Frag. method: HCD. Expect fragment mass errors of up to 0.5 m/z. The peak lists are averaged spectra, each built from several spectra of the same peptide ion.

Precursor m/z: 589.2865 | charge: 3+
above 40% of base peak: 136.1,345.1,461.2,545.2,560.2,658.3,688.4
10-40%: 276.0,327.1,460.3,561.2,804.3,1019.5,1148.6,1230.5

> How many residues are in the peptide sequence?
16 amino acid residues.

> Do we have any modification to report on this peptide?
No, there is none to report.

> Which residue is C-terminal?
It is glutamine (Q).

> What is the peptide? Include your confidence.
SSTDQVESKDEVVSKQ (confidence 0.99)

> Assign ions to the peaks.
461.2: y4
560.2: y5
804.3: y7
1019.5: y9
1148.6: y10
688.4: y12++
276.0: b3
1230.5: y11-NH3
345.1: y6++ or y3-NH3
561.2: y5 iso1